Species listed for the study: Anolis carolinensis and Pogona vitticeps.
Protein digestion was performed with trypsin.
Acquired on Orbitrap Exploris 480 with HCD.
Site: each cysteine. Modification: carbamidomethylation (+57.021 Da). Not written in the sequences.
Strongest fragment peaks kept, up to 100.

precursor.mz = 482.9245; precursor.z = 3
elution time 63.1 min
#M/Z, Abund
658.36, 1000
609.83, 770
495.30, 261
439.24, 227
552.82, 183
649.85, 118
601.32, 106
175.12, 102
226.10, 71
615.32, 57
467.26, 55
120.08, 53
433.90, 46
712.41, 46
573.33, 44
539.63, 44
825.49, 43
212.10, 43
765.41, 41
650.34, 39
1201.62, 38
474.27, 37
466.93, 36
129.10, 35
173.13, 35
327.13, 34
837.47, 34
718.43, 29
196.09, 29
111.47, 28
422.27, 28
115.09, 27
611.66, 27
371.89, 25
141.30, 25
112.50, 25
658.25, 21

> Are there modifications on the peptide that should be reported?
Nope.

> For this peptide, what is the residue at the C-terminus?
It is arginine (R).

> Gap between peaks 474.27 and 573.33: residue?
Spacing 99.06 -> valine (V), residue mass 99.07.

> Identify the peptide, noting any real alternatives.
1) MPNDFLRVEVAR - secure

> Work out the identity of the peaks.
658.36: y11++, 609.83: y10++, 495.30: y8++, 439.24: y11+++, 552.82: y9++, 649.85: y11-NH3++, 601.32: y10-NH3++, 175.12: y1, 120.08: immonium F, 712.41: y6-NH3, 573.33: y5, 825.49: y7-NH3, 212.10: int. PN, 1201.62: b10, 474.27: y4, 327.13: int. PND